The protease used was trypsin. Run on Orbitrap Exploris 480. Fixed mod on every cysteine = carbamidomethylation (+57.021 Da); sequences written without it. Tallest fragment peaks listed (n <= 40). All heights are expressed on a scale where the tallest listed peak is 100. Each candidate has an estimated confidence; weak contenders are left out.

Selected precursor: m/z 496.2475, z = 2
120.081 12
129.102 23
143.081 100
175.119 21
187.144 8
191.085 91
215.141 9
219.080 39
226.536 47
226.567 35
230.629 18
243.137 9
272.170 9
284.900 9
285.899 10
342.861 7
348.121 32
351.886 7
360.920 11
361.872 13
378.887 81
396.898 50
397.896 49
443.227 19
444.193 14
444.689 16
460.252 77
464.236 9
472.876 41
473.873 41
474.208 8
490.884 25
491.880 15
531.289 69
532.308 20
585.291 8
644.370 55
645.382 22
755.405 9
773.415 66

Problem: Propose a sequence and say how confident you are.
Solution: SMELAPSTR (secure, 99%)

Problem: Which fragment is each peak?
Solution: 175.119: y1; 191.085: a2; 219.080: b2; 230.629: y4++; 348.121: b3; 443.227: y4-NH3; 460.252: y4; 531.289: y5; 644.370: y6; 755.405: y7-H2O; 773.415: y7

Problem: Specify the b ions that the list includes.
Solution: b2 and b3.

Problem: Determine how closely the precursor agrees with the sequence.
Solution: Calc. m/z 496.2475, error 0.0 ppm.

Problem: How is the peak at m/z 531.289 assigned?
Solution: m/z 531.289 represents y5, namely the last 5 residues (APSTR), charge 1+.